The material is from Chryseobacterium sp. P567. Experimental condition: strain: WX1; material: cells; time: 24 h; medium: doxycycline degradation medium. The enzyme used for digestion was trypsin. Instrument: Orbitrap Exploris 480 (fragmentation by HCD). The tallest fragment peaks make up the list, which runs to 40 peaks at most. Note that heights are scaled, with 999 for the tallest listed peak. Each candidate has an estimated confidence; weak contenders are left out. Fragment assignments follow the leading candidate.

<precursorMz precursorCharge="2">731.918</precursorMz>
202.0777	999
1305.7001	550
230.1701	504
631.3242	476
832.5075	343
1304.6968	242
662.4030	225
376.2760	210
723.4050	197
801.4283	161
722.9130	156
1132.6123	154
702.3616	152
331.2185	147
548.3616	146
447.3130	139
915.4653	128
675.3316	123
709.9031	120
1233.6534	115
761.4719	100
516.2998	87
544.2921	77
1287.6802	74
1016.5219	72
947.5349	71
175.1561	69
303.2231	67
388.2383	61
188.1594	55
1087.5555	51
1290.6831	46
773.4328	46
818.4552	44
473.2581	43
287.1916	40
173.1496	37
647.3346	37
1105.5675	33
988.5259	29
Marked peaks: 230.1701 (tag ion) | 303.2231 (a1) | 331.2185 (b1) | 376.2760 (y1) | 388.2383 (b2) | 447.3130 (y2) | 516.2998 (b3) | 548.3616 (y3) | 631.3242 (b4) | 662.4030 (y4) | 702.3616 (b5) | 722.9130 (precursor-H2O²⁺) | 723.4050 (precursor-NH3²⁺) | 761.4719 (y5) | 773.4328 (a6) | 801.4283 (b6) | 832.5075 (y6) | 915.4653 (b7) | 947.5349 (y7) | 988.5259 (a8) | 1016.5219 (b8) | 1087.5555 (b9) | 1132.6123 (y9)
Sequence: (+229.16)-TGQDAVNTAK(+229.16)
Probability: 99%
Modified residues: a TMT 6/10/11-plex tag on the N-terminus and a TMT 6/10/11-plex tag on K10 | Formula: C56[13C]8H109N15[15N]2O21 | Matched intensity: 58% | Cleavages seen: 9 of 9 | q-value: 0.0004 | Peptide ends: one end was not made by the enzyme | Residues whose order the peaks leave open: none